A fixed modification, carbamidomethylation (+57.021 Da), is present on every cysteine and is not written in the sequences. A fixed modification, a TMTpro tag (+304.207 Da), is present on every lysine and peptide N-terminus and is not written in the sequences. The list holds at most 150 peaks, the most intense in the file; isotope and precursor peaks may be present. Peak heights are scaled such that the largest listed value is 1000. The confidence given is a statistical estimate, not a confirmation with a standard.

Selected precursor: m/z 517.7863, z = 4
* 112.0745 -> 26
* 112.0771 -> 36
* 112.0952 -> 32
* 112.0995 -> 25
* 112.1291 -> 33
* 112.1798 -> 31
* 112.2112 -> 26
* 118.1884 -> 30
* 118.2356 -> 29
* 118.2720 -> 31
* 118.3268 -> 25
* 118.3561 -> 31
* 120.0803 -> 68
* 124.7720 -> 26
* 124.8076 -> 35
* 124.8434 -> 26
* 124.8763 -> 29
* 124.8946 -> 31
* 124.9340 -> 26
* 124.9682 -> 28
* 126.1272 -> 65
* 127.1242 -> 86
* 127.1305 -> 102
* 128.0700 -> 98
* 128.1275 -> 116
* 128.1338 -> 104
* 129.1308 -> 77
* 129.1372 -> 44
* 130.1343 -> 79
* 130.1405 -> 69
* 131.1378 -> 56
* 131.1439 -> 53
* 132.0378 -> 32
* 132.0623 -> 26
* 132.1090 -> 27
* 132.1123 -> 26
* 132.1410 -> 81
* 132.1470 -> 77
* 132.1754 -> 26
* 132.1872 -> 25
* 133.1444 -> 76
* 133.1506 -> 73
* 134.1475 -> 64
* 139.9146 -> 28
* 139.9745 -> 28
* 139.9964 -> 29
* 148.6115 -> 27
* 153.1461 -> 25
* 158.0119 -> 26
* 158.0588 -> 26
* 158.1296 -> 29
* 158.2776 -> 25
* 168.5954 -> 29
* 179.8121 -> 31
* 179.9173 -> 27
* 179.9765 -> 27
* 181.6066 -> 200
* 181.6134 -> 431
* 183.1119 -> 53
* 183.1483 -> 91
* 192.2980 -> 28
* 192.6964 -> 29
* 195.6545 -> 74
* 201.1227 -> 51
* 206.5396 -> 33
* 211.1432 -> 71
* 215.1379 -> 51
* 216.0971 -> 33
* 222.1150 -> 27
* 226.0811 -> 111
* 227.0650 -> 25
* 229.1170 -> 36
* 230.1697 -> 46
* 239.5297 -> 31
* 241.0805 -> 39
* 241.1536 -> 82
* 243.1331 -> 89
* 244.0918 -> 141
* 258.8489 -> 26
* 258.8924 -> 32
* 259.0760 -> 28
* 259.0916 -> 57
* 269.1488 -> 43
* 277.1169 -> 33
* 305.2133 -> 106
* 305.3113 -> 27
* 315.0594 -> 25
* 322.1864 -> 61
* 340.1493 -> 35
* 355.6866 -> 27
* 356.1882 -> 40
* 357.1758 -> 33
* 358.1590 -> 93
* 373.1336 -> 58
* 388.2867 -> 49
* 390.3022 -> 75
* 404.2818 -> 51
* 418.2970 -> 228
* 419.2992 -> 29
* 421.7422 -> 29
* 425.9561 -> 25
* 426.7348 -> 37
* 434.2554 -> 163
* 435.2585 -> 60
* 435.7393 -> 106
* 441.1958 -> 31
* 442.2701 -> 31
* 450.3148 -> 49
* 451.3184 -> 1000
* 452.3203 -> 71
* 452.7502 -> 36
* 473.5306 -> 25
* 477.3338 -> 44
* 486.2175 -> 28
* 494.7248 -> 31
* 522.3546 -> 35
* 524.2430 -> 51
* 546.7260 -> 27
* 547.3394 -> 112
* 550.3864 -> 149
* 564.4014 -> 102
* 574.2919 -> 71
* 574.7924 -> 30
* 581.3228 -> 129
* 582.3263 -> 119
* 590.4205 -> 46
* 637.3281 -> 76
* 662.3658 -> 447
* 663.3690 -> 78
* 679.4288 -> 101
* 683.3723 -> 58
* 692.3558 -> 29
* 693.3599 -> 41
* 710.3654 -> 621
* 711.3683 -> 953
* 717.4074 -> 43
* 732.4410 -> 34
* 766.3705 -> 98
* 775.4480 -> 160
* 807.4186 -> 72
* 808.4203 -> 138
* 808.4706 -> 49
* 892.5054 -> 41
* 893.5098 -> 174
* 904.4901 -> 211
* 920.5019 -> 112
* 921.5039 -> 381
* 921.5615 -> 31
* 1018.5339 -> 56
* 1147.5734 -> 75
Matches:
- IEDLENEIEEVK (near certain)
Formula: C78[13C]14H152N16[15N]4O32; Error: -3.5 ppm; Share of listed intensity explained: 37%; Bond coverage: 11 of 11; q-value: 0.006; Source protein: Centromere protein H (CENPH, Q9H3R5); Residues: 82-93; Taxon: Homo sapiens; Measured neutral mass: 2067.116 Da
Ion assignments: reporter at 126.1272, reporter at 127.1242, reporter at 127.1305, reporter at 128.1275, reporter at 128.1338, reporter at 129.1308, reporter at 129.1372, reporter at 130.1343, reporter at 130.1405, reporter at 131.1378, reporter at 131.1439, reporter at 132.1410, reporter at 132.1470, reporter at 133.1444, reporter at 133.1506, reporter at 134.1475, whole tag at 305.2133, int(EDL-18) at 340.1493, int(LEN) at 357.1758, int(EDL) at 358.1590, int(ENE) at 373.1336, a1 at 390.3022, b1 at 418.2970, b1 13C at 419.2992, y1 at 451.3184, y1 13C at 452.3203, int(LENE) at 486.2175, b2 at 547.3394, y2 at 550.3864, b3 at 662.3658, b3 13C at 663.3690, y3 at 679.4288, b4 at 775.4480, y4 at 808.4706, b5 at 904.4901, y5 at 921.5615, b6 at 1018.5339, b7 at 1147.5734

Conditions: Species: Homo sapiens. Urea lysis, reduction and alkylation, chloroform-methanol precipitation, LysC/trypsin digestion, TMT labelling, basic pH reversed-phase fractionation (96 concatenated to 24, 12 analysed), LC-MS/MS on Orbitrap Eclipse. Recorded for this sample: material: Merkel cell carcinoma cells. Digestion enzyme: trypsin. Tandem mass spectra were obtained on Orbitrap Eclipse by means of HCD fragmentation.